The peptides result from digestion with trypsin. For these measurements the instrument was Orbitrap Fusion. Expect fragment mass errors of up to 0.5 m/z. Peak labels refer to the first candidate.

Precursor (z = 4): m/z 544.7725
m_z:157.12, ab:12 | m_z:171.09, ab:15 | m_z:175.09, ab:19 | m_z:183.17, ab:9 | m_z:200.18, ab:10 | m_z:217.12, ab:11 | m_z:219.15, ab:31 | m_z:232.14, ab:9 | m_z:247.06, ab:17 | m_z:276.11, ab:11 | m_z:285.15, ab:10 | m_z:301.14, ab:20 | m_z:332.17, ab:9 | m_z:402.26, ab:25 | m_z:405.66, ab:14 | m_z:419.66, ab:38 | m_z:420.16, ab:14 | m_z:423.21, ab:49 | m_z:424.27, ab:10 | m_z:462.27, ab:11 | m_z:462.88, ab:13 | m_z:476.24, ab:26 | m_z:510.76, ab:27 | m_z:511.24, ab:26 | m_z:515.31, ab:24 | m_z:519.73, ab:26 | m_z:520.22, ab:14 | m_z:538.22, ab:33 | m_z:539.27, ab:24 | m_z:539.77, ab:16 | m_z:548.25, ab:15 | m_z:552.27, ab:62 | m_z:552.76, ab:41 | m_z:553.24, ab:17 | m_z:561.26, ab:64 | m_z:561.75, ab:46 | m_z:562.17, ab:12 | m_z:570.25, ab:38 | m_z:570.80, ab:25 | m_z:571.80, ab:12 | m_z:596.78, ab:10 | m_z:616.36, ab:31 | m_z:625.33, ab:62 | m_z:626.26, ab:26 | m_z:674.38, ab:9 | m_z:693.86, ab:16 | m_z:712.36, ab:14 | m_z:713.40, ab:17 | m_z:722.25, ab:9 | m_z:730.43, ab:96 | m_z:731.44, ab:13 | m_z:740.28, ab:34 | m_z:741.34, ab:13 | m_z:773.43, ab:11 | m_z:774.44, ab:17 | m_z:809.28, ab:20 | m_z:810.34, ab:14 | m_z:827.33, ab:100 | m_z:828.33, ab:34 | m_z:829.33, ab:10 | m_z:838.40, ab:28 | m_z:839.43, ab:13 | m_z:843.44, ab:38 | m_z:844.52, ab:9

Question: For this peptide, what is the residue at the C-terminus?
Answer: That is arginine (R).

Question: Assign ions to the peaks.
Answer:
y1 +R: 175.09
y2 +T: 276.11
y3 +F: 423.21
y4 +D: 538.22
y5 +S: 625.33
y6 +D: 740.28
y7 +S: 827.33
b3 +KGD: 301.14
b8: 838.40
b8++: 419.66
b9++ +L: 476.24
y1-H2O: 157.12
y6-H2O: 722.25
y7-H2O: 809.28
y4-H2O or b10++: 520.22
b11++ or y10++: 570.25
y3 13C: 424.27
y6 13C: 741.34
y7 13C: 828.33
b8 13C: 839.43

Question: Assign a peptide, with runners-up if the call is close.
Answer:
1. KGDPFVGHLSTPISDSDFTR	99%

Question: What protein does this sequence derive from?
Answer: Photosystem I reaction center subunit XI (psaL, Q116L4), residues 14 to 33.

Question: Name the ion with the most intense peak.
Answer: m/z 827.33, ion y7, the last 7 residues (SDSDFTR), charge 1+.

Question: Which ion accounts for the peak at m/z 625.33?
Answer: m/z 625.33, ion y5, the last 5 residues (SDFTR), charge 1+.